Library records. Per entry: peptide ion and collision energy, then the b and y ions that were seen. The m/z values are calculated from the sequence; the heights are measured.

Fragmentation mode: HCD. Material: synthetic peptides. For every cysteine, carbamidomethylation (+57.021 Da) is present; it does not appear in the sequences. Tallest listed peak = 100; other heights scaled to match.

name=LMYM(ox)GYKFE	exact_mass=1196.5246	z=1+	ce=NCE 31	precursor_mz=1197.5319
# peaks
  245.132|9 [b2]
  295.129|9 [y2]
  408.195|19 [b3]
  423.224|100 [y3]
  555.231|29 [b4]
  586.287|33 [y4]
  612.252|25 [b5]
  643.309|67 [y5]
  775.315|69 [b6]
  790.344|29 [y6]
  903.410|41 [b7]
  953.407|21 [y7]
  1050.479|91 [b8]
  1084.448|8 [y8]

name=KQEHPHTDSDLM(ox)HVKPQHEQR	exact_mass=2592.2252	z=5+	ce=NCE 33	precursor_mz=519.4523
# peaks
  175.119|47 [y1]
  257.161|11 [b2]
  285.143|25 [y4 2+]
  303.178|58 [y2]
  379.191|10 [b6 2+]
  386.876|55 [y9 3+]
  392.507|7 [b10 3+]
  397.699|58 [y6 2+]
  432.220|59 [y3]
  435.888|18 [y10 3+]
  461.746|48 [y7 2+]
  473.582|30 [y11 3+]
  487.228|10 [b8 2+]
  511.281|63 [y8 2+]
  523.262|100 [b4]
  524.900|8 [b13 3+]
  540.935|18 [y13 3+]
  569.279|57 [y4]
  588.257|92 [b10 2+]
  612.960|16 [y15 3+]
  620.315|9 [b5]
  644.799|45 [b11 2+]
  653.328|21 [y10 2+]
  658.646|15 [y16 3+]
  690.997|20 [y17 3+]
  794.390|64 [y6]
  810.899|9 [y13 2+]
  922.485|24 [y7]

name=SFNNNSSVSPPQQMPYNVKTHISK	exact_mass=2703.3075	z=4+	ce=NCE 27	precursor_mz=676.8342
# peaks
  147.113|8 [y1]
  234.145|5 [y2]
  235.108|9 [b2]
  347.229|3 [y3]
  484.288|2 [y4]
  557.628|8 [y14 3+]
  577.237|3 [b5]
  585.336|4 [y5]
  589.979|100 [y15 3+]
  593.833|10 [y10 2+]
  618.989|8 [y16 3+]
  659.353|6 [y11 2+]
  664.269|3 [b6]
  713.430|5 [y6]
  723.382|4 [y12 2+]
  751.301|4 [b7]
  787.411|2 [y13 2+]
  824.076|7 [y22 3+]
  835.938|35 [y14 2+]
  850.369|3 [b8]
  884.464|37 [y15 2+]
  927.980|8 [y16 2+]
  937.401|4 [b9]
  1186.658|6 [y10]
  1317.698|2 [y11]
  1387.624|2 [b13]

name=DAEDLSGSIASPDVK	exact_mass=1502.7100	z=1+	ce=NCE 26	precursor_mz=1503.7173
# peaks
  246.181|13 [y2]
  458.261|100 [y4]
  544.225|19 [b5]
  545.293|86 [y5]
  616.330|73 [y6]
  631.257|19 [b6]
  775.310|34 [b8]
  816.446|15 [y8]
  873.468|20 [y9]
  888.395|29 [b9]
  959.432|42 [b10]
  960.500|32 [y10]
  1046.464|68 [b11]
  1073.584|54 [y11]
  1188.611|14 [y12]
  1258.543|45 [b13]
  1357.612|13 [b14]
  1388.690|46 [y14]

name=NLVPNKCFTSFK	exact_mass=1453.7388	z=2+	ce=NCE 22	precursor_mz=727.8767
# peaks
  147.113|3 [y1]
  228.134|42 [b2]
  294.181|2 [y2]
  327.203|49 [b3]
  381.213|2 [y3]
  564.779|44 [y9 2+]
  614.313|29 [y10 2+]
  670.855|2 [y11 2+]
  789.360|3 [y6]
  1128.551|100 [y9]
  1227.619|6 [y10]
  1308.641|1 [b11]

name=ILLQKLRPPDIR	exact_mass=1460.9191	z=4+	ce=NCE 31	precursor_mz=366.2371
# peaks
  175.119|8 [y1]
  227.175|8 [b2]
  288.203|100 [y2]
  289.204|14 [b7 3+]
  299.171|2 [y5 2+]
  332.210|1 [y8 3+]
  374.896|1 [y9 3+]
  377.222|3 [y6 2+]
  403.230|1 [y3]
  412.591|7 [y10 3+]
  433.764|11 [y7 2+]
  450.286|8 [y11 3+]
  497.811|23 [y8 2+]
  500.283|2 [y4]
  561.841|41 [y9 2+]
  596.413|1 [b5]
  597.336|8 [y5]
  618.383|17 [y10 2+]

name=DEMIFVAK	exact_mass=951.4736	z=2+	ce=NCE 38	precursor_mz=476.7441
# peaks
  147.113|100 [y1]
  218.150|89 [y2]
  245.077|81 [b2]
  317.218|41 [y3]
  464.287|56 [y4]
  577.371|18 [y5]
  708.411|28 [y6]

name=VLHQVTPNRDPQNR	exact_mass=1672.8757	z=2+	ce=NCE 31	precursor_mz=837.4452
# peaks
  175.119|4 [y1]
  289.162|1 [y2]
  350.219|5 [b3]
  478.277|3 [b4]
  514.273|100 [y4]
  577.346|3 [b5]
  678.393|2 [b6]
  731.369|1 [y12 2+]
  1160.617|79 [b10]
  1499.771|3 [b13]

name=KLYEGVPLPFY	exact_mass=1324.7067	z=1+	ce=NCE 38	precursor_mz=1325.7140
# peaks
  182.081|4 [y1]
  242.186|10 [b2]
  329.150|61 [y2]
  405.250|18 [b3]
  426.202|100 [y3]
  534.292|14 [b4]
  539.286|7 [y4]
  591.314|12 [b5]
  636.339|3 [y5]
  690.382|24 [b6]
  787.435|6 [b7]
  900.519|5 [b8]

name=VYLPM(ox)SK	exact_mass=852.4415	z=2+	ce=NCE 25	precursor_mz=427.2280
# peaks
  147.113|4 [y1]
  234.145|2 [y2]
  239.620|1 [y4 2+]
  263.139|73 [b2]
  296.162|6 [y5 2+]
  376.223|6 [b3]
  377.694|1 [y6 2+]
  381.180|5 [y3]
  478.233|99 [y4]
  591.317|100 [y5]
  754.380|37 [y6]

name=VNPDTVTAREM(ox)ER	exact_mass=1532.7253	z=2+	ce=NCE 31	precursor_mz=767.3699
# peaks
  175.119|37 [y1]
  214.119|11 [b2]
  451.197|6 [y3]
  554.774|100 [y9 2+]
  660.814|37 [y11 2+]
  954.500|7 [b9]
  1083.543|7 [b10]
  1359.621|15 [b12]

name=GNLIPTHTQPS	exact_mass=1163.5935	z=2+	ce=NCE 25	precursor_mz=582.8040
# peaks
  106.050|1 [y1]
  172.072|17 [b2]
  203.103|33 [y2]
  285.156|73 [b3]
  331.161|1 [y3]
  384.188|3 [y7 2+]
  398.240|19 [b4]
  432.209|1 [y4]
  440.730|2 [y8 2+]
  481.756|1 [b9 2+]
  495.293|1 [b5]
  497.272|1 [y9 2+]
  530.283|1 [b10 2+]
  569.268|2 [y5]
  670.315|1 [y6]
  733.399|1 [b7]
  767.368|100 [y7]
  834.447|1 [b8]
  880.452|15 [y8]
  962.505|23 [b9]
  993.536|3 [y9]